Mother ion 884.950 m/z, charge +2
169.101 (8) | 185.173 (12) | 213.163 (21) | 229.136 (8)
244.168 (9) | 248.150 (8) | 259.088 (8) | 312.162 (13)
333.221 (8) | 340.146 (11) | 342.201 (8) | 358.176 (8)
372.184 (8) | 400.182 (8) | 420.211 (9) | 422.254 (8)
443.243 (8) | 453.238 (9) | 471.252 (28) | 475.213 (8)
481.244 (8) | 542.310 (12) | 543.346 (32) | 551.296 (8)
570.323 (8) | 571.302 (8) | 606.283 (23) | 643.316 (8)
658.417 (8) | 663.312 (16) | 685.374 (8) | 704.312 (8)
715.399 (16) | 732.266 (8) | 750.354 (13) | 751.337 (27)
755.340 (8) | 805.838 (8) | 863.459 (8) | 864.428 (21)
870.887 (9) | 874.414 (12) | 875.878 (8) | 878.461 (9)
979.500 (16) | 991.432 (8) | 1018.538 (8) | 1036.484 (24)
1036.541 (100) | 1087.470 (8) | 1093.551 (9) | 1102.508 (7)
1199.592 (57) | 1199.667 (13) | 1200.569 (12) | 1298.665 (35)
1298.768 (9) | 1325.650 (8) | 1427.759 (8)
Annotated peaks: 333.221: y3 +SVK; 543.346: y5 +PL; 715.399: y7 +GD; 878.461: y8 +Y; 979.500: y9 +T; 1036.541: y10 +G; 1199.592: y11 +Y; 1298.665: y12 +V; 1427.759: y13 +E; 213.163: b2 +VL; 342.201: b3 +E; 471.252: b4 +E; 570.323: b5 +V; 481.244: y9-H2O^2; 1018.538: y10-H2O; 453.238: b4-H2O; 1036.484: b9-H2O; 1093.551: b10-H2O; 259.088: EE internal
Candidate: VLEEVYGTYGDPLSVK
Confidence: 0.99
PTMs: none
Molecular formula: C81H125N17O27
Calculated mass: 1767.8931 Da
Bond coverage: 10 of 15
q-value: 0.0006
From protein: Uncharacterized protein (T265_08063, A0A074ZF14)

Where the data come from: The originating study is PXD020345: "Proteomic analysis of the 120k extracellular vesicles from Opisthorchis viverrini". Sample: Opisthorchis viverrini. The study characterises the proteome of purified 120k extracellular vesicles secreted by adult Opisthorchis viverrini liver flukes. The vesicles were split by sequential extraction into surface peptides released by trypsin shaving, intravesicular cargo proteins and membrane proteins. Cargo and membrane proteins were each run on a gel and cut into five slices. Sample conditions: material: 120k extracellular vesicles from adult worm excretory/secretory products; medium: RPMI 1640 with 1% glucose; extract: intravesicular cargo proteins (sonication release); fraction: gel slice 4. Protein cleavage by trypsin. The data come from TripleTOF 6600.